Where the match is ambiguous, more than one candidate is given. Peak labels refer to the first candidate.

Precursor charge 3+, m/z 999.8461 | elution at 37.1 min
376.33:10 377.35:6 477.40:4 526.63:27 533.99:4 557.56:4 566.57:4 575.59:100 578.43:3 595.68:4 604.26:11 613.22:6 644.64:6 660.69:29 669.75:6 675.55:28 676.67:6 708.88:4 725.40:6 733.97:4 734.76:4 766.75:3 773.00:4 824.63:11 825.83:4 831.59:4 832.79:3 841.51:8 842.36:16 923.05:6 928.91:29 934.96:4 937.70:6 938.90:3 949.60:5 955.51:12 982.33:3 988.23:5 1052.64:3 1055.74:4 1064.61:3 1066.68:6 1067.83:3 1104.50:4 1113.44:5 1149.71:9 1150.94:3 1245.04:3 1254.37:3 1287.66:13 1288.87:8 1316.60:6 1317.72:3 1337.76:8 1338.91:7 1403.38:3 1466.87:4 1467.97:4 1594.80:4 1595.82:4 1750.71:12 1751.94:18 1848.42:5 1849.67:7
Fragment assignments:
- y1, 376.33
- y2, 477.40
- y3, 578.43
- y4, 675.55
- y5, 842.36
- y6, 955.51
- y7, 1052.64
- y8, 1149.71
- y8^2+, 575.59
- y9, 1316.60
- b5, 725.40
- b6, 824.63
- b7, 937.70
- b8, 1066.68
- b11, 1337.76
- b12, 1466.87
- b12^2+, 733.97
- b13, 1594.80
- b14^2+, 841.51
- y14-18^2+, 928.91
- y16-98^2+, 982.33
- b11-18^2+, 660.69
- y8-98^2+ or y7^2+, 526.63
- y4 13C, 676.67
- b8 13C, 1067.83
- y9 13C, 1317.72
- b11 13C, 1338.91
- b12 13C, 1467.97
- b13 13C, 1595.82
Proposed peptide: [TMT6plex]-TPSPLVLEGTIEQSS[Phospho]PPLS[Phospho]PTTK[TMT6plex]
Match probability: 0.95
Next best: [TMT6plex]-TPSPLVLEGTIEQS[Phospho]SPPLS[Phospho]PTTK[TMT6plex] (prob. 0.05)
Elemental formula: C121[13C]8H217N27[15N]2O47P2
Calculated monoisotopic mass: 2996.5166 Da
Precursor mass error: -0.0 ppm
Observed mass: 2996.516 Da
Residues the ladder does not order: T1-L5, G9-I11

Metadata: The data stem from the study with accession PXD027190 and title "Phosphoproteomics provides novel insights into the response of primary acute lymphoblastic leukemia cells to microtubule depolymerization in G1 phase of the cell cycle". This one is from Homo sapiens. Proteolytic enzyme: trypsin. Measured on Orbitrap Fusion Lumos. Fragments were measured at unit resolution, so match them within 0.5 m/z.